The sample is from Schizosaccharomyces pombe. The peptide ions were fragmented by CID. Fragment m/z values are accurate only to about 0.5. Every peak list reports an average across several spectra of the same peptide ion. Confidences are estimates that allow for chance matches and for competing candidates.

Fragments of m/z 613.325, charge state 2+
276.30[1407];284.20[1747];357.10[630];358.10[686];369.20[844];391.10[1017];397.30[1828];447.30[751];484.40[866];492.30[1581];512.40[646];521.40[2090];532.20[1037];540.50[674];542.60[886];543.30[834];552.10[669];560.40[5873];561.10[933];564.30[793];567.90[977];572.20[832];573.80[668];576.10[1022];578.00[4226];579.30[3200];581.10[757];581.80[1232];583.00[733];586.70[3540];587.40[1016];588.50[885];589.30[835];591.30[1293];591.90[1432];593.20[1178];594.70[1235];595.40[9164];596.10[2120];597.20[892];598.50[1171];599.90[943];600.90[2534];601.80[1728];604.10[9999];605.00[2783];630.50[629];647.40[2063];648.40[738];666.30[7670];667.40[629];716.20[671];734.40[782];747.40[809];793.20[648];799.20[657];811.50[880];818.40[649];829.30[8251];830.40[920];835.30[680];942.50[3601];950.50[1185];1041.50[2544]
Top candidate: AIVLYSSTDTR 0.99
PTMs: none
Elemental formula: C53H88N14O19
Backbone bonds with an ion: 9 of 10
From protein: Tyrosine-protein phosphatase CDC14 homolog (clp1, Q9P7H1)
Residues: 84-94
Organism: Schizosaccharomyces pombe
Order taken from the database: T10-R11
Peak assignments: 276.30 -> y2, 284.20 -> b3, 391.10 -> y3, 397.30 -> b4, 492.30 -> y4, 512.40 -> y9-H2O^2, 521.40 -> y9^2, 560.40 -> b5, 578.00 -> y10^2, 579.30 -> y5, 604.10 -> prec-H2O^2, 647.40 -> b6, 666.30 -> y6, 667.40 -> y6 13C, 734.40 -> b7, 818.40 -> b8-NH3, 829.30 -> y7, 830.40 -> y7 13C, 942.50 -> y8, 950.50 -> b9, 1041.50 -> y9